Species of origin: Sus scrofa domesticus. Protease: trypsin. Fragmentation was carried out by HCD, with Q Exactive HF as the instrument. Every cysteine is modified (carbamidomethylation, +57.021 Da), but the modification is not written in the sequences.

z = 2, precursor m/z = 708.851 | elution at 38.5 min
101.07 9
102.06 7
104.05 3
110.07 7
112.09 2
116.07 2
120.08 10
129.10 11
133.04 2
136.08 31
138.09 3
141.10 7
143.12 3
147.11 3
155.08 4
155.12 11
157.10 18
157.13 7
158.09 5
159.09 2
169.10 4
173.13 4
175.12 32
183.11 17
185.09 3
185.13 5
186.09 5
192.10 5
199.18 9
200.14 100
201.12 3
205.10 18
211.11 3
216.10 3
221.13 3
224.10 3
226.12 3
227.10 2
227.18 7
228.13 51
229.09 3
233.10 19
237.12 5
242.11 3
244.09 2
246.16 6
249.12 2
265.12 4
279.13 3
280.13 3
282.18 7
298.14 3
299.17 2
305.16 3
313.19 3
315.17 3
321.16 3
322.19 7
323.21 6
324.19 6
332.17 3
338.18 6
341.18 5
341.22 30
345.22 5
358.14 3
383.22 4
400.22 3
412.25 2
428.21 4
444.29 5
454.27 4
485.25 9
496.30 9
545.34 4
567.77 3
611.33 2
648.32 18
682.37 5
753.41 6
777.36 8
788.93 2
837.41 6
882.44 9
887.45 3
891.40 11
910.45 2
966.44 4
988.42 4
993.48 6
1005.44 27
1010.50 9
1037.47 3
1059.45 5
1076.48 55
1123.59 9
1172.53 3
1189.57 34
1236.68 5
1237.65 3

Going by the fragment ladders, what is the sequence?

The precursor ion (m/z 708.851, charge 2+) has a neutral mass of 1415.687 Da.

y ladder as read from the C-terminus, with water plus a proton (19.018) as the base:
y1 175.12: +156.10 = R
y2 322.19: +147.07 = F
y3 485.25: +163.06 = Y
y4 648.32: +163.07 = Y
y5 777.36: +129.04 = E
y6 891.40: +114.04 = N
y7 1005.44: +114.04 = N
y8 1076.48: +71.04 = A
y9 1189.57: +113.09 = L/I
Taking the last y ion from MH+ leaves 227.12 = a gap that fits A + R, or L/I + N, or Q + V (order open)

b ladder as read from the N-terminus, with a proton (1.007) as the base:
b2 228.13: +227.12 = a gap that fits A + R, or L/I + N, or Q + V (order open)
b3 341.22: +113.09 = L/I
b4 412.25: +71.03 = A

That gives [227.12 Da]LANNEYYFR; these steps do not settle the rest. L = Leu or Ile.

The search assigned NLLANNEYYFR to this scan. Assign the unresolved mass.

The gap of 227.12 is NL, calculated 227.127.
The peptide's calculated mass is 1415.683 Da.

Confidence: 99%
Fragment matches: [(102.06, "immonium E"), (112.09, "immonium R-NH3"), (120.08, "immonium F"), (136.08, "immonium Y"), (157.13, "int(LA-CO)"), (158.09, "y1-NH3+"), (175.12, "y1+"), (185.13, "int(LA)"), (186.09, "int(AN)"), (199.18, "int(LL-CO)"), (200.14, "a2+"), (211.11, "b2-NH3+"), (216.10, "int(NE-CO)"), (227.18, "int(LL)"), (228.13, "b2+"), (229.09, "int(NN)"), (244.09, "int(NE)"), (299.17, "int(LAN)"), (305.16, "y2-NH3+"), (322.19, "y2+"), (323.21, "b3-H2O+"), (324.19, "b3-NH3+"), (341.22, "b3+"), (358.14, "int(NNE)"), (412.25, "b4+"), (485.25, "y3+"), (648.32, "y4+"), (777.36, "y5+"), (891.40, "y6+"), (988.42, "y7-NH3+"), (1005.44, "y7+"), (1059.45, "y8-NH3+"), (1076.48, "y8+"), (1189.57, "y9+")]